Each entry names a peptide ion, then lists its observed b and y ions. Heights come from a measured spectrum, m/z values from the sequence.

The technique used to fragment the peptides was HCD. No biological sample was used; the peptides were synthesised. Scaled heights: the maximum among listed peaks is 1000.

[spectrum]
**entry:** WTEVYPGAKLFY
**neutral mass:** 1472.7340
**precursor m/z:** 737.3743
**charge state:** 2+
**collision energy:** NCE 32
peak_mz, rel. int., label
182.081, 100, y1
288.134, 270, b2
329.150, 130, y2
398.224, 80, y7++
417.177, 380, b3
479.755, 20, y8++
516.245, 170, b4
570.329, 160, y4
641.366, 40, y5
679.309, 40, b5
698.387, 70, y6
795.440, 1000, y7
904.420, 20, b8
958.503, 350, y8
1057.572, 50, y9
1145.599, 40, b10
1186.614, 90, y10
1287.662, 70, y11

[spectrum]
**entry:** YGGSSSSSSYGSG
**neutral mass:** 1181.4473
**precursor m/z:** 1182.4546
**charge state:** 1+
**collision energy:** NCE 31
peak_mz, rel. int., label
163.071, 148, y2
221.092, 346, b2
278.114, 259, b3
365.146, 1000, b4
383.156, 519, y4
452.178, 519, b5
470.188, 346, y5
539.210, 654, b6
557.220, 284, y6
626.242, 494, b7
644.252, 247, y7
713.274, 309, b8
731.284, 271, y8
800.306, 383, b9
963.369, 210, b10

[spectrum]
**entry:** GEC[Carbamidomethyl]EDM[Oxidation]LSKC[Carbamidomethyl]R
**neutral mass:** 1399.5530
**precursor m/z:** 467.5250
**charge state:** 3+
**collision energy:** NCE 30
peak_mz, rel. int., label
175.119, 80, y1
187.071, 350, b2
275.642, 50, y4++
332.184, 40, y5++
335.150, 170, y2
347.102, 40, b3
405.702, 180, y6++
463.215, 330, y7++
527.736, 430, y8++
550.277, 440, y4
607.752, 1000, y9++
663.361, 200, y5
810.396, 60, y6
925.423, 120, y7

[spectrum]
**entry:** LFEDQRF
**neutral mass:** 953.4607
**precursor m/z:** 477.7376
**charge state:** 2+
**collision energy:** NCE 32
peak_mz, rel. int., label
166.086, 70, y1
261.160, 120, b2
322.187, 50, y2
421.196, 30, y6++
450.246, 850, y3
565.273, 270, y4
694.315, 1000, y5
841.384, 550, y6